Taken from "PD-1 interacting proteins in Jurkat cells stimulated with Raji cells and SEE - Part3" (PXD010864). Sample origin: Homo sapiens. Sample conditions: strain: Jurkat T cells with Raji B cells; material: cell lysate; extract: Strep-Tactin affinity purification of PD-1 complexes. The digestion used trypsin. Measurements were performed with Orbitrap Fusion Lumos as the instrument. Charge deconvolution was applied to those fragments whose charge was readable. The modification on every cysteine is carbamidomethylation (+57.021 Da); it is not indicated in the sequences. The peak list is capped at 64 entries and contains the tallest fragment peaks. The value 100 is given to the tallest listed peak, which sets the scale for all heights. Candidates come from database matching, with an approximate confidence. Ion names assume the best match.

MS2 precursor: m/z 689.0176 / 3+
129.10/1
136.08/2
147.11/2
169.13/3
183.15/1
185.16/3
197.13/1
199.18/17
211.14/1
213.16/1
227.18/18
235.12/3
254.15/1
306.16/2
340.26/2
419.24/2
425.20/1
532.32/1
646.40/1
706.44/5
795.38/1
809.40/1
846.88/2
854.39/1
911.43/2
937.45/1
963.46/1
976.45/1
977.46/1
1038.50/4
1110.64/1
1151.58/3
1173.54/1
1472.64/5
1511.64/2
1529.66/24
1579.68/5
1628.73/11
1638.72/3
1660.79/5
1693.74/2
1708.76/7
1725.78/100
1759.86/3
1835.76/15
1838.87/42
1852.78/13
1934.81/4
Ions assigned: 147.11 y1, 425.20 y3, 1472.64 y13, 1529.66 y14, 1628.73 y15, 1725.78 y16, 1838.87 y17, 227.18 b2, 340.26 b3, 129.10 y1-H2O, 1511.64 y14-H2O, 1708.76 y16-NH3, 854.39 y16-H2O++, 911.43 y17-NH3++, 199.18 a2, 169.13 int PV-CO, 183.15 int LP-CO, 197.13 int PV, 211.14 int LP, 254.15 int PVG, 136.08 imm(Y)
Peptide candidates:
1) LILPVGPAGGNQMLEQYDK + a sodium ion in place of a proton (+21.982 Da) (site open) (prob. 40%)